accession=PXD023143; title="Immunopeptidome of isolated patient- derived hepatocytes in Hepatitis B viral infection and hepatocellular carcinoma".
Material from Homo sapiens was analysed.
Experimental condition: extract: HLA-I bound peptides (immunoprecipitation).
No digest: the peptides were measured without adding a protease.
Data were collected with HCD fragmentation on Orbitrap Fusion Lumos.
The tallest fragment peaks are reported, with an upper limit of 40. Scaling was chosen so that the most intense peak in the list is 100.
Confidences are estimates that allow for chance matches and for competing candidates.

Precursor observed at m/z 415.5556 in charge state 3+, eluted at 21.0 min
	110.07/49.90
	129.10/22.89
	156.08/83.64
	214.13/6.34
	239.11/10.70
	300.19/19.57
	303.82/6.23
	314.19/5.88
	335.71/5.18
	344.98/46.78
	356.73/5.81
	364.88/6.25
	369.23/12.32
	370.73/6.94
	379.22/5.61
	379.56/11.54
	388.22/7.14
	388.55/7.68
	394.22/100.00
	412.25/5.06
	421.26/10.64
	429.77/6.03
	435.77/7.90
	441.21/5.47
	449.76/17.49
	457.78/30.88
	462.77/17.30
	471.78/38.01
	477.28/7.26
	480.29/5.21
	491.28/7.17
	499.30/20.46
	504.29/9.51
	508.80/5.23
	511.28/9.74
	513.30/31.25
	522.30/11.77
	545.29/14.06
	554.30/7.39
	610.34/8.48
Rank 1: RRNTVLTTM(ox)H
ID confidence: 0.99
Mods: oxidation on M9
Chemical formula: C50H89N19O16S
Intensity explained: 54%
Backbone bonds with an ion: 6 of 9
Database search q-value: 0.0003
Taxon: Homo sapiens
Precursor neutral mass: 1243.645 Da
Peak annotations:
- Imm-H, 110.07
- y1, 156.08
- b3^2+, 214.13
- y2-64, 239.11
- b5^2+, 314.19
- b6^2+, 370.73
- precursor-64^3+, 394.22
- b7-18^2+, 412.25
- b7^2+, 421.26
- y4-64, 441.21
- b8-18^2+, 462.77
- b8^2+, 471.78
- b4-17, 511.28
- b9^2+, 545.29
- y5-64, 554.30
- b5-17, 610.34